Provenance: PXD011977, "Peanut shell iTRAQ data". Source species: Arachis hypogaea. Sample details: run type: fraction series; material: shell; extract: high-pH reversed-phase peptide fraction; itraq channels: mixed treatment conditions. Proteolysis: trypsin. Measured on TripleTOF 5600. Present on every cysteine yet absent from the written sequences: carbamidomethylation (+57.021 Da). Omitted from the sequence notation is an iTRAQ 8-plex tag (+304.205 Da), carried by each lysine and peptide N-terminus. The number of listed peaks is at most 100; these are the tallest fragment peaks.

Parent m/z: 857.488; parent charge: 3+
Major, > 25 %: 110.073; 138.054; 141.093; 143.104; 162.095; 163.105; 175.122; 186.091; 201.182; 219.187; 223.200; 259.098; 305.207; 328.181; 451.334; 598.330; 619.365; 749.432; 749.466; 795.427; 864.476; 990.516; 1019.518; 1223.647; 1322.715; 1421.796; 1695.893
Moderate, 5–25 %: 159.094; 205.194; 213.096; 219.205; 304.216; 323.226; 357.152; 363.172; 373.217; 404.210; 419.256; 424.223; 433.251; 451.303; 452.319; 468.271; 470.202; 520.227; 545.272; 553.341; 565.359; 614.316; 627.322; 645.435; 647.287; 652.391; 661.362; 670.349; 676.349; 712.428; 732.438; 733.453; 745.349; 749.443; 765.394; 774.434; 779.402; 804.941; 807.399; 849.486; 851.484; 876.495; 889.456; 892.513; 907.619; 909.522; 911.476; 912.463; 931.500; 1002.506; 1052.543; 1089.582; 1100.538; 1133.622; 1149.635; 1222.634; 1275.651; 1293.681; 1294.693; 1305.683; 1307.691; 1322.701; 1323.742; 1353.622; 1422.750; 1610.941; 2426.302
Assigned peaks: y2 +NK 565.359; y3 +S 652.391; y4 +P 749.443; y5 +D 864.476; y7 +WV 1149.635; b1 +Y 468.271; b8 1223.647; b9 +V 1322.715; b10 +V 1421.796; b13^2 +WVD 911.476; y5-NH3^2 424.223; b9-NH3 1305.683; b11-H2O^2 795.427; precursor-H2O^3 851.484; W immonium 159.094
Peptide candidates:
1) YGPNRPYAVVWVDPSNK | confident, 99%
Formula: C105[13C]14H180N30[15N]2O31 | Matched intensity: 20% | Bond coverage: 8 of 16 | Source protein: C2 domain-containing protein (Ahy_A05g021939, A0A445CZ41) | Protein positions: 24-40 | Protein's organism: Arachis hypogaea | Order not fixed by the main ion series: G2-A8, W11-V12, N16-K17